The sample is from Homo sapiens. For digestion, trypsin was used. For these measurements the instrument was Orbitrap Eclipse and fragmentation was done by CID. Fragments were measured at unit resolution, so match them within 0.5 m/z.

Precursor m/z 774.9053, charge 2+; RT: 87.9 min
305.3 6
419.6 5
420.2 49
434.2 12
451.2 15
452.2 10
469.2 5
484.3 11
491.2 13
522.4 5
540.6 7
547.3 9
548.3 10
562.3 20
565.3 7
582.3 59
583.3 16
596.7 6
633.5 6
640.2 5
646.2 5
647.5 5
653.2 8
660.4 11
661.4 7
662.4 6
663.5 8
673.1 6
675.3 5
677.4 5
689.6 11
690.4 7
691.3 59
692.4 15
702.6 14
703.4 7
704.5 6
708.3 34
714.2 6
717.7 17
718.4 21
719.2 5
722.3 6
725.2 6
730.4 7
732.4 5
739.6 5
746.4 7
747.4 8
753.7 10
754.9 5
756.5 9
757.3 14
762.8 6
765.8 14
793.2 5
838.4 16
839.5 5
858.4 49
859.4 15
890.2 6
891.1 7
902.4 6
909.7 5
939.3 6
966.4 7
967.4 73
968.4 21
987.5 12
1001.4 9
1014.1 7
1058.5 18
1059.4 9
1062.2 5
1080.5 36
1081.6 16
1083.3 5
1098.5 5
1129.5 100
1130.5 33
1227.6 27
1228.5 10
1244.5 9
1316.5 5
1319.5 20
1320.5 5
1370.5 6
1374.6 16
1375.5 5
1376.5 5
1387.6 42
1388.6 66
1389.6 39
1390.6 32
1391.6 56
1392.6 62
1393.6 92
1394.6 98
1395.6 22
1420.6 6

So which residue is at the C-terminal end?
It is arginine (R).

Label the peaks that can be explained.
469.2 y3; 582.3 y4; 858.4 y6; 987.5 y7; 1058.5 y8; 1129.5 y9; 420.2 b1; 491.2 b2; 562.3 b3; 691.3 b4; 838.4 b5; 967.4 b6; 1080.5 b7; 1227.6 b8; 1374.6 b9; 451.2 y3-H2O; 765.8 prec-H2O 2+; 583.3 y4 M+1; 692.4 b4 M+1; 839.5 b5 M+1; 859.4 y6 M+1; 968.4 b6 M+1; 1059.4 y8 M+1; 1081.6 b7 M+1; 1130.5 y9 M+1; 1228.5 b8 M+1; 1375.5 b9 M+1

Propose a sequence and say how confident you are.
[TMTpro]-DAAEFELFFR
Probability: 0.99
Close rivals: none in contention